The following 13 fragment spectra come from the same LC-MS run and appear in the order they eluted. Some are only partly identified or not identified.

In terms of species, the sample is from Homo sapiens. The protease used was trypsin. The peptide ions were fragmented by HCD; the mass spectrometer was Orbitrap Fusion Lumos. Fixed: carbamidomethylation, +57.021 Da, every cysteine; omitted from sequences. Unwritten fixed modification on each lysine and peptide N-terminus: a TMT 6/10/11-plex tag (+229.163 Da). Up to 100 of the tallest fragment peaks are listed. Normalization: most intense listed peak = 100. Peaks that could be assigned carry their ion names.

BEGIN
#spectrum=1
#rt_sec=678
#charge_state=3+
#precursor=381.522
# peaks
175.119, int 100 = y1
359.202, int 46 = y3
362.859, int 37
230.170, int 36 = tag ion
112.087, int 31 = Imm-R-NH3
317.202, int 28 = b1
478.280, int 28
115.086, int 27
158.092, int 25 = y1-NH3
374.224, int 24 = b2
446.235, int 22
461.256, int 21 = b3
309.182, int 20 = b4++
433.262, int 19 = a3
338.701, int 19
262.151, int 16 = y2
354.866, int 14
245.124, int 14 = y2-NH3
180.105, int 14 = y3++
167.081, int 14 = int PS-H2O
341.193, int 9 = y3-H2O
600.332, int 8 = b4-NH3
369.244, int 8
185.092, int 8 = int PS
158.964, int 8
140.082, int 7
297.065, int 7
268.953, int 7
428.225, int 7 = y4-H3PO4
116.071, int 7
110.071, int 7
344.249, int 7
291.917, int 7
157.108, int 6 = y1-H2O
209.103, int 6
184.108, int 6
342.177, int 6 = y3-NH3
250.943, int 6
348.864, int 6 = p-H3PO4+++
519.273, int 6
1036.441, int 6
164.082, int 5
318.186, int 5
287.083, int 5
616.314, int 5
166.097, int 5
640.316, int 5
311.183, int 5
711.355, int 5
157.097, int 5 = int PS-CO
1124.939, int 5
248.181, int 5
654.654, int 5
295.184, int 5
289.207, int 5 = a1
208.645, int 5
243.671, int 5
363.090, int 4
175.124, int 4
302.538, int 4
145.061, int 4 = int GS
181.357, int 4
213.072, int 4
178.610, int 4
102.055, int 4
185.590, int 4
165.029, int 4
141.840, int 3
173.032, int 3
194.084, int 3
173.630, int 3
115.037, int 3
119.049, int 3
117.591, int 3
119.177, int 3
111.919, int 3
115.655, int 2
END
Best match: SGSRS(ph)PSR - confident

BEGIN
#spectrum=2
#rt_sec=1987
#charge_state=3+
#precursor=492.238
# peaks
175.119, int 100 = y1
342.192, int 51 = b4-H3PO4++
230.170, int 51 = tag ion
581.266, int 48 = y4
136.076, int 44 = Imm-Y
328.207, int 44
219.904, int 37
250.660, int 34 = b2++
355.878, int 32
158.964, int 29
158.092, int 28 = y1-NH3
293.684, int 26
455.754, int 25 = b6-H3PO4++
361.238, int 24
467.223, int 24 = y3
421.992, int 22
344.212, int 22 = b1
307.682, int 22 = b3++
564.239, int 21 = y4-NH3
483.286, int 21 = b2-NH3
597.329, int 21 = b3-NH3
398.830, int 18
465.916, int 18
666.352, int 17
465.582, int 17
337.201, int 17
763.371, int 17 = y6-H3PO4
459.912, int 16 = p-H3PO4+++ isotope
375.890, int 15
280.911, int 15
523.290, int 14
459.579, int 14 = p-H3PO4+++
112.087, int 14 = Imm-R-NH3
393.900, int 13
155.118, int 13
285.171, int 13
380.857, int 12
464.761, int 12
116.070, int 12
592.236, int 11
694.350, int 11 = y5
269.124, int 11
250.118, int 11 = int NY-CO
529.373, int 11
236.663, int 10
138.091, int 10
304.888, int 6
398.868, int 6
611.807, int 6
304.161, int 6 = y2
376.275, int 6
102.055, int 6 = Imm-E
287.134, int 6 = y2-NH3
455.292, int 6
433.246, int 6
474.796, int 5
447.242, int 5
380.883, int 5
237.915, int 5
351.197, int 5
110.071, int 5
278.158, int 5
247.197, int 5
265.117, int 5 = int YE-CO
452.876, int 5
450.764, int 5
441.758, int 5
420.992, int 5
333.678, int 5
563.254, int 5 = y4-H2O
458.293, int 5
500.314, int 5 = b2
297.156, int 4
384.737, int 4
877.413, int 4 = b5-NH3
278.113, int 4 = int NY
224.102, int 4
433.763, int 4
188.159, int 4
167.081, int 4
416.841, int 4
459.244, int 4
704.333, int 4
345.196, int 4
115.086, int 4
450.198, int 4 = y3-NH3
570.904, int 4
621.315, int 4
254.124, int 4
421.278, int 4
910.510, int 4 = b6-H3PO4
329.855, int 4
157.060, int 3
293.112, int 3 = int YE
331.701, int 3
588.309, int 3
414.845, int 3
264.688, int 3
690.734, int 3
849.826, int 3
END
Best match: NRNS(ph)INYER - confident

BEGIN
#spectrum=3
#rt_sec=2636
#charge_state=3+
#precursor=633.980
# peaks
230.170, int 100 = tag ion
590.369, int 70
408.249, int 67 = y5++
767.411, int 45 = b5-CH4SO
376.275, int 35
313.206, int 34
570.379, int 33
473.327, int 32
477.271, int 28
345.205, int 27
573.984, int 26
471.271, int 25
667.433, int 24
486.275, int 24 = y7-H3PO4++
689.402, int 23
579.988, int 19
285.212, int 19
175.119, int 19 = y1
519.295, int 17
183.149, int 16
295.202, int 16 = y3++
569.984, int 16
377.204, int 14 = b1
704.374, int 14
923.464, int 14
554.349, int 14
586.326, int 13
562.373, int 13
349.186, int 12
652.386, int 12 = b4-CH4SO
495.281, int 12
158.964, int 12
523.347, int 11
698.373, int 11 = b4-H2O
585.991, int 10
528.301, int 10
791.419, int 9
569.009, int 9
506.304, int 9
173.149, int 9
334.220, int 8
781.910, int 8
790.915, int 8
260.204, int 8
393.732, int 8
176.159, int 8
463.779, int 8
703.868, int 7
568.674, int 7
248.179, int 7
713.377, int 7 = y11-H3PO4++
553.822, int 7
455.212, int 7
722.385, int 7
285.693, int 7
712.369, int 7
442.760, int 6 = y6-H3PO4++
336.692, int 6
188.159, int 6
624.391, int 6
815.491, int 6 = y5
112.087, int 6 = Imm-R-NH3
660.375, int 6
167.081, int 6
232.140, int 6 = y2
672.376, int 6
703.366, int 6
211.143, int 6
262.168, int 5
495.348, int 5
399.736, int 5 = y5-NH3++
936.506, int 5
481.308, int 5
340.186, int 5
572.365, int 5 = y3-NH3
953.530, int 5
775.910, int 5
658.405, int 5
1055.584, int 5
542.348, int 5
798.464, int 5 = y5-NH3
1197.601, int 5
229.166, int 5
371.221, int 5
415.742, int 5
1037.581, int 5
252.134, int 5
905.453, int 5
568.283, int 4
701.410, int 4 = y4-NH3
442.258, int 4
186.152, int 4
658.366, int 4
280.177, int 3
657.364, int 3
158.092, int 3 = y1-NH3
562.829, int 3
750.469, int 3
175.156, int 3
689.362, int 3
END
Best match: M(ox)PIEDSS(ph)PEKGR - fairly confident; alternatively M(ox)PIEDS(ph)SPEKGR - doubtful
Positional isomers that this scan does not fully resolve.

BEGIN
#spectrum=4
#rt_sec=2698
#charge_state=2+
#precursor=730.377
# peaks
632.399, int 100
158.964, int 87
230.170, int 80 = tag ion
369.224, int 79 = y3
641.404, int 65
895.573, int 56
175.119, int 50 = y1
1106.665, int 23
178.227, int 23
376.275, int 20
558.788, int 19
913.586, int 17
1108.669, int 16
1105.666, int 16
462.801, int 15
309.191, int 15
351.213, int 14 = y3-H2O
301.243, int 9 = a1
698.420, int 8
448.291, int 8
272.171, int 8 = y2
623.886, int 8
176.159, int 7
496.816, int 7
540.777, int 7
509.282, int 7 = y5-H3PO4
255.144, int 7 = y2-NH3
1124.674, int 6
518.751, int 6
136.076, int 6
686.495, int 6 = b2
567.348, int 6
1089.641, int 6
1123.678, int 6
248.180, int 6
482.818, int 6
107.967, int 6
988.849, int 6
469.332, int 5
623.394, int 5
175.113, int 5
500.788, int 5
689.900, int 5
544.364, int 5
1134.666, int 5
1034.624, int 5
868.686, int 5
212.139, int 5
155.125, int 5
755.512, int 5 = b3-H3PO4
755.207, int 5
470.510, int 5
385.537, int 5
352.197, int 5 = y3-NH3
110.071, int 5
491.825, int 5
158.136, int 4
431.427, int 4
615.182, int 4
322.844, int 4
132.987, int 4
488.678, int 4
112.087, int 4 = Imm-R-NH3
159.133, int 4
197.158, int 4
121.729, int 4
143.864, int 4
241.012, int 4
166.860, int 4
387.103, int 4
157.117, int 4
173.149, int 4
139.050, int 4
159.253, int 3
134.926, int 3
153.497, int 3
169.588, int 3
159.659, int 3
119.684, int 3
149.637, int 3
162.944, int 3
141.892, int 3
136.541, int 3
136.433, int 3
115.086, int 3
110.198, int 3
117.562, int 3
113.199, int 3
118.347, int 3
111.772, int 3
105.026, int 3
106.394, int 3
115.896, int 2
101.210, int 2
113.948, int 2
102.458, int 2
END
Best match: VKS(ph)GT(ph)PPR - confident

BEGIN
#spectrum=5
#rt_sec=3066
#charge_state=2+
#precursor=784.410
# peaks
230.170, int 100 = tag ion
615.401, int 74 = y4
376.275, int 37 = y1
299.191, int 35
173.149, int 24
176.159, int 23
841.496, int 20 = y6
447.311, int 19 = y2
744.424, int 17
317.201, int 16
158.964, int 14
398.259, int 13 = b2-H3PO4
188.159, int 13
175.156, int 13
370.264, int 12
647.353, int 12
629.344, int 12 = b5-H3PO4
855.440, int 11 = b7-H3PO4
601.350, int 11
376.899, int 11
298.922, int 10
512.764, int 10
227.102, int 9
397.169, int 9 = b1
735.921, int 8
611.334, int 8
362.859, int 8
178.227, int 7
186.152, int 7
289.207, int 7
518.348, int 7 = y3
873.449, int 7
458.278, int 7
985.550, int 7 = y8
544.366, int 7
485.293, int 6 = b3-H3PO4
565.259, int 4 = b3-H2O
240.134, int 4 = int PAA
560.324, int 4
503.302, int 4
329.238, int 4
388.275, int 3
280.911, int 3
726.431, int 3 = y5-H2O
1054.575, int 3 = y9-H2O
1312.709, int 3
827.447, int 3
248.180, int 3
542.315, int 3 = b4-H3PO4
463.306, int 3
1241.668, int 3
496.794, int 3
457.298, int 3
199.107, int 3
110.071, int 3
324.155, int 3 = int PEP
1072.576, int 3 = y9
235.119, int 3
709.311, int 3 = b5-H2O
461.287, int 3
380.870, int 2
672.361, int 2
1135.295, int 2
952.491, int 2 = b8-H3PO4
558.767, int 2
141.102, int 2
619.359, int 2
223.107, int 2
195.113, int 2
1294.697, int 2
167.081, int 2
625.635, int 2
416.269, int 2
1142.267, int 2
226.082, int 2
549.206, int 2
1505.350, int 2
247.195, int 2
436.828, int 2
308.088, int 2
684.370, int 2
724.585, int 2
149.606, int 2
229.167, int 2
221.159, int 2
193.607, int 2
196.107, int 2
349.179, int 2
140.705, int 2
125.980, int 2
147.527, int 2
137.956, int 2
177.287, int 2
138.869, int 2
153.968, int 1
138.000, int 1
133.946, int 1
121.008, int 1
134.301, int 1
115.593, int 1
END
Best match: S(ph)VSGSPEPAAK - leaning; alternatively SVSGS(ph)PEPAAK - doubtful; alternatively SVS(ph)GSPEPAAK - doubtful
Positional isomers that this scan does not fully resolve.

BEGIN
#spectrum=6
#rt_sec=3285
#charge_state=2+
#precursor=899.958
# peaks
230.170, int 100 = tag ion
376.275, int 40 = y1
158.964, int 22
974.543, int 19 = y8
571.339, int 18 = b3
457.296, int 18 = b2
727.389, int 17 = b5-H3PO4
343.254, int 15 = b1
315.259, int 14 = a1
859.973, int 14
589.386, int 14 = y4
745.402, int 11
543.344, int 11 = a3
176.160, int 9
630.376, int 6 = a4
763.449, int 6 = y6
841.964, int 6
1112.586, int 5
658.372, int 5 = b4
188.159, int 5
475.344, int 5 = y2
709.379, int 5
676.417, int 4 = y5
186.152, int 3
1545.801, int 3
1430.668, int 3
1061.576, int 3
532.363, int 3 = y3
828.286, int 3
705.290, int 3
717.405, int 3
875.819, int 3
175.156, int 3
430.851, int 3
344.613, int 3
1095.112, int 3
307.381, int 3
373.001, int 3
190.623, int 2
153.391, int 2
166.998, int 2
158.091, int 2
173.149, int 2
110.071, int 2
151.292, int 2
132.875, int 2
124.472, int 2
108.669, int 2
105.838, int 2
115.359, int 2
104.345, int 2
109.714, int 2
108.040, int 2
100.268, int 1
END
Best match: LNNSS(ph)PNSSGGVK - fairly confident; alternatively LNNS(ph)SPNSSGGVK - doubtful
Positional isomers that this scan does not fully resolve.

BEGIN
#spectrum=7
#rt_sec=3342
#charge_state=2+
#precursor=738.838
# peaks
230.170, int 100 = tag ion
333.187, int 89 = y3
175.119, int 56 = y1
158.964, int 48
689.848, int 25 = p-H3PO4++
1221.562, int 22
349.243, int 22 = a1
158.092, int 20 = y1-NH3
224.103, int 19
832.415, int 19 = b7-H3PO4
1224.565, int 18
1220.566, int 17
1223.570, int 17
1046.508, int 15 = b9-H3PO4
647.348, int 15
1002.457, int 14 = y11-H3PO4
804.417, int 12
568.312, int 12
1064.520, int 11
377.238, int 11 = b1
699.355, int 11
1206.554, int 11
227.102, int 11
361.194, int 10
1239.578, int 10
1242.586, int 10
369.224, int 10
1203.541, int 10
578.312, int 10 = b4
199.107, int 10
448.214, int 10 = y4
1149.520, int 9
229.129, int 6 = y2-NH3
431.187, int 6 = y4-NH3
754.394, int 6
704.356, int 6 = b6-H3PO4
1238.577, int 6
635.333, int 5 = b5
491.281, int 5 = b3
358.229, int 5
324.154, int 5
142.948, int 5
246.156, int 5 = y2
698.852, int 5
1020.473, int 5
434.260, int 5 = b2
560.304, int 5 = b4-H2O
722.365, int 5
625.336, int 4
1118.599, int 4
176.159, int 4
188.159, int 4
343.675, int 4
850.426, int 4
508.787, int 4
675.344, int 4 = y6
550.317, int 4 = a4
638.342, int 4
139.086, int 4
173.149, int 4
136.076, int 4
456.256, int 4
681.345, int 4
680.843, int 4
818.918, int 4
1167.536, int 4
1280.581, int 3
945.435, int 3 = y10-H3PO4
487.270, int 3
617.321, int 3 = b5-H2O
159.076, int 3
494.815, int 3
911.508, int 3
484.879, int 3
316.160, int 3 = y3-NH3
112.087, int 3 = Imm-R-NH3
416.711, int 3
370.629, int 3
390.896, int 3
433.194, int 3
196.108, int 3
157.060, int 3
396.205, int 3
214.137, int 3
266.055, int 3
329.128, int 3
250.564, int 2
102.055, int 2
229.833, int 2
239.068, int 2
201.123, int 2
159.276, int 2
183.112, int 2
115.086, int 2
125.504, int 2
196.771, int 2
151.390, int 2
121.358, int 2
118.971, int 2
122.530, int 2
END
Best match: FGGSGS(ph)QVDSAR - confident

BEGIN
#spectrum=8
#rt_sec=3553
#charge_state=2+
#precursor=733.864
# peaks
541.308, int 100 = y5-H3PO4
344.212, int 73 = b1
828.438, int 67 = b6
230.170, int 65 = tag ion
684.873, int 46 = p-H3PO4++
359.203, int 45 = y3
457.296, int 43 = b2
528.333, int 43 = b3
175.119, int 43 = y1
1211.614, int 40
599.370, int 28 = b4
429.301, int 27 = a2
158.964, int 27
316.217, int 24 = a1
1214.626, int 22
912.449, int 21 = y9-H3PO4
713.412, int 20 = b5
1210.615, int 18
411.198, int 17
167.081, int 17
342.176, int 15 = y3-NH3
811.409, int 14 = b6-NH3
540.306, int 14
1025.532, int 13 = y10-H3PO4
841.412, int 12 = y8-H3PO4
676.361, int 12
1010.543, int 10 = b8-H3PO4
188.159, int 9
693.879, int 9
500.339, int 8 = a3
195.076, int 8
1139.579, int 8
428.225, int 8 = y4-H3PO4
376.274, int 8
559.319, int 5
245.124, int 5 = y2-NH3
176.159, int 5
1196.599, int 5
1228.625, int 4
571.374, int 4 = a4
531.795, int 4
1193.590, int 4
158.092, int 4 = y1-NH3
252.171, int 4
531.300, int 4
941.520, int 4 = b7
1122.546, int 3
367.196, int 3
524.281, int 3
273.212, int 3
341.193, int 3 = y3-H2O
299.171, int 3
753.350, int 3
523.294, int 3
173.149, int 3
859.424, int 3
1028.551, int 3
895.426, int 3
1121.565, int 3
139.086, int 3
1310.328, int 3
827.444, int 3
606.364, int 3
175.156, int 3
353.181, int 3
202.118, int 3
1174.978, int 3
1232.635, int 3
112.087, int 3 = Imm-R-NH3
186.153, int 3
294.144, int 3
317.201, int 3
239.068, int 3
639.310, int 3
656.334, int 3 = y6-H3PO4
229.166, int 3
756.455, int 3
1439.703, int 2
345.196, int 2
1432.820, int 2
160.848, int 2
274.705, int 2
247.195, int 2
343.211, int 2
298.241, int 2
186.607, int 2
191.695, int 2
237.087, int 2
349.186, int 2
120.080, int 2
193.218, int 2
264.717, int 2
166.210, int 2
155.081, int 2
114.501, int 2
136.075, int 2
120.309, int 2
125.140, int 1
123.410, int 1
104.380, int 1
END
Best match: NLAANDLS(ph)PSR - confident

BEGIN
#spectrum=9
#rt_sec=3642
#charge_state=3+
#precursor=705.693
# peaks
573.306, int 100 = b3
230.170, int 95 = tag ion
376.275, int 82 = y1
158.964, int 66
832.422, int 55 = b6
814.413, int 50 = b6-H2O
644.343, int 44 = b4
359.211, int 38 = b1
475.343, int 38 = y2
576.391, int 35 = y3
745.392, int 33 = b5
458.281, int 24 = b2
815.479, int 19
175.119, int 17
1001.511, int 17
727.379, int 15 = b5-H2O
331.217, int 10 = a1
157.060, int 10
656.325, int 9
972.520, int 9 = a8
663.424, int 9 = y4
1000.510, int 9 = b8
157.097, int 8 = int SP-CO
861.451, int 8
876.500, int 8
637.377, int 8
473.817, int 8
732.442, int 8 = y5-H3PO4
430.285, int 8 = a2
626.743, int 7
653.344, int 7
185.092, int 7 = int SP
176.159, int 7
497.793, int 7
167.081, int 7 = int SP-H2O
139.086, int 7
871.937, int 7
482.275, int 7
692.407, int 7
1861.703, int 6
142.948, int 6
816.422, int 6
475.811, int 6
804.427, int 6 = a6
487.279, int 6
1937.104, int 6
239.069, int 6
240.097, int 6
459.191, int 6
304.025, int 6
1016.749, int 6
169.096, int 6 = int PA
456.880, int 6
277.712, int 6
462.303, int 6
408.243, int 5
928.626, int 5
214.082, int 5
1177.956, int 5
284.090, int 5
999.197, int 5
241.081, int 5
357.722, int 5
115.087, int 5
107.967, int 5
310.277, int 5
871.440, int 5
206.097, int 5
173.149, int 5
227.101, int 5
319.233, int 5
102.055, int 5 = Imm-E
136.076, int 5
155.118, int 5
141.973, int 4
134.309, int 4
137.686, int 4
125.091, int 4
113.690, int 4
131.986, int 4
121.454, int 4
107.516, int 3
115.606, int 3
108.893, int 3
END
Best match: EVDATSPAPSTS(ph)STVK - leaning; alternatively EVDATSPAPS(ph)TSSTVK - doubtful; alternatively EVDATSPAPST(ph)SSTVK - doubtful
Positional isomers that this scan does not fully resolve.

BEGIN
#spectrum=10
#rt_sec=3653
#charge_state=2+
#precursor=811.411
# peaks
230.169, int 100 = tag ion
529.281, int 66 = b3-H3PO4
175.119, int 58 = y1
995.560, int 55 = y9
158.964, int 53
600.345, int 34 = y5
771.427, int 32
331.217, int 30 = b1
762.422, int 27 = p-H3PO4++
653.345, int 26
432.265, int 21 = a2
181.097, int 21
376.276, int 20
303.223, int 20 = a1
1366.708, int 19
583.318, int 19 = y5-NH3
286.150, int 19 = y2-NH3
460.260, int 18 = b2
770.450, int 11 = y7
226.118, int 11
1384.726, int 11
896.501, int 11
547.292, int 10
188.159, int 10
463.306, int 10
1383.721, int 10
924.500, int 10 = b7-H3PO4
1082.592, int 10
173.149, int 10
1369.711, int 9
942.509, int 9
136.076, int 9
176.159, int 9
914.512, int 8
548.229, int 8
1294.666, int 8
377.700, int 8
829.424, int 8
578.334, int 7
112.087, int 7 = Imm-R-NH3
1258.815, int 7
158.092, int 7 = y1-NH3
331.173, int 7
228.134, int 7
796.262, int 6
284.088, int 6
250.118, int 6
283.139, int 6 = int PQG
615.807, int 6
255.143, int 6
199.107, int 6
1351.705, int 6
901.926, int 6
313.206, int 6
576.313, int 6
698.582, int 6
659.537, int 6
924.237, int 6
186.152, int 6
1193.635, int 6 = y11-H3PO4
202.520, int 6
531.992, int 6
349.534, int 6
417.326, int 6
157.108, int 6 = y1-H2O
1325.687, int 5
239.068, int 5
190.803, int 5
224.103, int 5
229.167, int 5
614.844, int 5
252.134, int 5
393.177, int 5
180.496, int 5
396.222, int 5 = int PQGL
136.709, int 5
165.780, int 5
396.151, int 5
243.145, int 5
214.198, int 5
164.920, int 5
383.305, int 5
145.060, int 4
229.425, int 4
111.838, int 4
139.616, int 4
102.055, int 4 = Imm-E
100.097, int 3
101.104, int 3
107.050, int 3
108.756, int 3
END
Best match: TES(ph)PQGLPTVQR - confident

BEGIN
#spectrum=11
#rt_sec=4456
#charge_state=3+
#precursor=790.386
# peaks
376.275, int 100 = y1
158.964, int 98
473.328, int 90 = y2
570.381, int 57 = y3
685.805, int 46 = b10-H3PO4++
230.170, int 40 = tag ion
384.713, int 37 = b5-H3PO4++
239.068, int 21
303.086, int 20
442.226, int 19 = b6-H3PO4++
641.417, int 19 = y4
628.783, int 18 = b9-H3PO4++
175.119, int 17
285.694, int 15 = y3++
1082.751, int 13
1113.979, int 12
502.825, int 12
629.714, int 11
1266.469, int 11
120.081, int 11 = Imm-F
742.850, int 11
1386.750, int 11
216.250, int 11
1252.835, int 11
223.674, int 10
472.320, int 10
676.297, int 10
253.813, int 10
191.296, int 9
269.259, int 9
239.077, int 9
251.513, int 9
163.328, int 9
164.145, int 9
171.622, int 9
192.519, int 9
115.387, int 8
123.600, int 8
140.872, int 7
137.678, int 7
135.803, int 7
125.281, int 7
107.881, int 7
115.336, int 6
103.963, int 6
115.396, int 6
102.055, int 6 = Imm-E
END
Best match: RT(ph)PSDDEEDNLFAPPK - tentative; alternatively RTPS(ph)DDEEDNLFAPPK - tentative
Positional isomers that this scan does not fully resolve.

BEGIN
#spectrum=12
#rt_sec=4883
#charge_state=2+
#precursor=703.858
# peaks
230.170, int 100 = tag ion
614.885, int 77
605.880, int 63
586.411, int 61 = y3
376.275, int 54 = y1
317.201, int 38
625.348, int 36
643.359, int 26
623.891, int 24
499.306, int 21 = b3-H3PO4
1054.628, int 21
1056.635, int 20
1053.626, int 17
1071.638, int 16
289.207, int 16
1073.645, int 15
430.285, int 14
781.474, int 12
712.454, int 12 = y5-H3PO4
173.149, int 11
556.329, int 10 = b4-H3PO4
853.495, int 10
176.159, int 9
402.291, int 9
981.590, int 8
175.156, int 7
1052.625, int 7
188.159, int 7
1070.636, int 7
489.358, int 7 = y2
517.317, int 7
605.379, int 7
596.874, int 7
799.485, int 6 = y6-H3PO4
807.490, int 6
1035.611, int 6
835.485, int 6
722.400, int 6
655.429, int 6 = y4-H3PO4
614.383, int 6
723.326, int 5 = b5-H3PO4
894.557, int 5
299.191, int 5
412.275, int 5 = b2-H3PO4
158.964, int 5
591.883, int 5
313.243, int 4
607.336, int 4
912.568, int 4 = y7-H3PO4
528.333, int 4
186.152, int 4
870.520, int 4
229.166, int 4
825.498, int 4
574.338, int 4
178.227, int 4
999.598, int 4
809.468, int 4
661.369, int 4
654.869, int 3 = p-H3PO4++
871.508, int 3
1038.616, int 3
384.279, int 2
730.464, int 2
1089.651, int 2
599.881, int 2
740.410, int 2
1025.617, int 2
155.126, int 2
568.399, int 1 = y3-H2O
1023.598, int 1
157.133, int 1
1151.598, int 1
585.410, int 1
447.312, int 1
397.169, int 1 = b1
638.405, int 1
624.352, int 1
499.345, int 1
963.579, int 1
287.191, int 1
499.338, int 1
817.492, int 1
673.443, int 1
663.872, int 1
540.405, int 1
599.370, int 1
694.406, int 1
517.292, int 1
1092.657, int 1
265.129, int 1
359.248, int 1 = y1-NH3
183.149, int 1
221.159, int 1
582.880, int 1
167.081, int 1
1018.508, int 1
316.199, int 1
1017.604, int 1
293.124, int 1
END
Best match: S(ph)LSGS(ph)PLK - tentative; alternatively SLS(ph)GS(ph)PLK - tentative
Positional isomers that this scan does not fully resolve.

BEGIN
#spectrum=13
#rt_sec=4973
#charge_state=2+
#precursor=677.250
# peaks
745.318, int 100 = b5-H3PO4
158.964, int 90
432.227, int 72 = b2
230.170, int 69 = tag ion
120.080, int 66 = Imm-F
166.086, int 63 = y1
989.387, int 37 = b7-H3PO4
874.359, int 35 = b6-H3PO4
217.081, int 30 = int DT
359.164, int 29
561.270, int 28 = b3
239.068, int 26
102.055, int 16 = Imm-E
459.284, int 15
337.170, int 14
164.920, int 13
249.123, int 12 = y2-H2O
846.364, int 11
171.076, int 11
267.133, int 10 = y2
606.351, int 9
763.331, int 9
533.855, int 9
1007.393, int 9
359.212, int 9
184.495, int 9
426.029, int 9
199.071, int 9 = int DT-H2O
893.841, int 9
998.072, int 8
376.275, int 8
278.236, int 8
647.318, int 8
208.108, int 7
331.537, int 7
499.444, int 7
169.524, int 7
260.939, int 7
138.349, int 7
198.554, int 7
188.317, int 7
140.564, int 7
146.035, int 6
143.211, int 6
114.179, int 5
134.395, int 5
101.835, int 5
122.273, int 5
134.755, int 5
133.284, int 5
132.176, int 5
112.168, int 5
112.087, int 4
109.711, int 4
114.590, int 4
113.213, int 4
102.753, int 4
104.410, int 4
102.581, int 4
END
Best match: SDES(ph)DEDTF - confident